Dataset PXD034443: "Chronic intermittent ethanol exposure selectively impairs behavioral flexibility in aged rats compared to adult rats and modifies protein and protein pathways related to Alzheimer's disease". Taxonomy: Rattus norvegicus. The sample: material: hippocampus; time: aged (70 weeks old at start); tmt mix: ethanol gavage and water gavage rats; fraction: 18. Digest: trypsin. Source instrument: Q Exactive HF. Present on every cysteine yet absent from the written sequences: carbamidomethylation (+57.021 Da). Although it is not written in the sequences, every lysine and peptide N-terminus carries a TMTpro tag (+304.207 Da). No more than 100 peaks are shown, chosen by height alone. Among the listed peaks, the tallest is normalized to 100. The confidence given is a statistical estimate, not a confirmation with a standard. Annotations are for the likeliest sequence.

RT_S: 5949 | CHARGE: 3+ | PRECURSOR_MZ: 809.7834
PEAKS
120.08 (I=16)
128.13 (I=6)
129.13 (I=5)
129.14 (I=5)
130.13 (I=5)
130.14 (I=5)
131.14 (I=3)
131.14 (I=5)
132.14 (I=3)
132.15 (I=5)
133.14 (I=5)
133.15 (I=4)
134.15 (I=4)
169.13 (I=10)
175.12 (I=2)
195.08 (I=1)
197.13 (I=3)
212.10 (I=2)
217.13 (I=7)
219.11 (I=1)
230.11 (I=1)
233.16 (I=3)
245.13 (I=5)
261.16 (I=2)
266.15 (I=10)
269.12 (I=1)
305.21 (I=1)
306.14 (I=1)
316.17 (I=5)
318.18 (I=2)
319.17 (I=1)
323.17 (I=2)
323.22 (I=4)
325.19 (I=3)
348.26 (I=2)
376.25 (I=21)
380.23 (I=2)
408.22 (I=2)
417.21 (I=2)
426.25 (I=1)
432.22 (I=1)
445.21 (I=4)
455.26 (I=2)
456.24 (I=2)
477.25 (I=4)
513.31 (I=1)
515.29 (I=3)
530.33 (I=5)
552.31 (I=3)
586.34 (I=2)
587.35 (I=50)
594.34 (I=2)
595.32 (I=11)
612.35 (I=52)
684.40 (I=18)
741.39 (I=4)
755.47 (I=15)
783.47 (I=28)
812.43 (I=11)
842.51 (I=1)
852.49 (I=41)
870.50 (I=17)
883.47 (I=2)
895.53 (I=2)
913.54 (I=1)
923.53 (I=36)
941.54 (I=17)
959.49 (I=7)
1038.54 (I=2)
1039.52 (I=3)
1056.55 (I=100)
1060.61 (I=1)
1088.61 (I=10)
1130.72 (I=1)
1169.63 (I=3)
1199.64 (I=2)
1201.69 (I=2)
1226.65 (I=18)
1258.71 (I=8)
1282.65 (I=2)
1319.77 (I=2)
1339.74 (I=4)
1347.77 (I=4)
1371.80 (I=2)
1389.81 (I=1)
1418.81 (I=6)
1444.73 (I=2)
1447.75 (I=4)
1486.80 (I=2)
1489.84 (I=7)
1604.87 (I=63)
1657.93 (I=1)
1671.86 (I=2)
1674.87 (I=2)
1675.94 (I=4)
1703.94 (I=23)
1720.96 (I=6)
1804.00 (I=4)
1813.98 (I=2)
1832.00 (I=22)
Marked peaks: immonium F = 120.08 | tag reporter = 128.13 | tag reporter = 129.13 | tag reporter = 129.14 | tag reporter = 130.13 | tag reporter = 130.14 | tag reporter = 131.14 | tag reporter = 131.14 | tag reporter = 132.14 | tag reporter = 132.15 | tag reporter = 133.14 | tag reporter = 133.15 | tag reporter = 134.15 | PV-CO internal = 169.13 | y1 = 175.12 | PV internal = 197.13 | PGG internal = 212.10 | PF-CO internal = 217.13 | AF internal = 219.11 | FL-CO internal = 233.16 | PF internal = 245.13 | FL internal = 261.16 | intact tag = 305.21 | SAF internal = 306.14 | PFA internal = 316.17 | FLG internal = 318.18 | y3 = 319.17 | a1 = 348.26 | b1 = 376.25 | PGGPV internal = 408.22 | PFAE internal = 445.21 | y5 = 515.29 | b3 = 530.33 | b4 = 587.35 | y6-H2O = 594.34 | y6-NH3 = 595.32 | y6 = 612.35 | b5 = 684.40 | y7 = 741.39 | a6 = 755.47 | b6 = 783.47 | y8 = 812.43 | a7 = 842.51 | b7-H2O = 852.49 | b7 = 870.50 | a8 = 913.54 | b8-H2O = 923.53 | b8 = 941.54 | y9 = 959.49 | y10-H2O = 1038.54 | y10-NH3 = 1039.52 | y10 = 1056.55 | a9 = 1060.61 | b9 = 1088.61 | y11 = 1169.63 | b10 = 1201.69 | y12 = 1226.65 | b11 = 1258.71 | y13 = 1339.74 | b12 = 1371.80 | y14 = 1486.80
Leading candidate: APGGPVSAFLGIPFAEPPVGSR 99%
Mods: only the fixed ones
Elemental formula: C107[13C]7H176N26[15N]2O30
Calculated monoisotopic mass: 2426.3283 Da
Bonds covered: 18 of 21
Protein's organism: Rattus norvegicus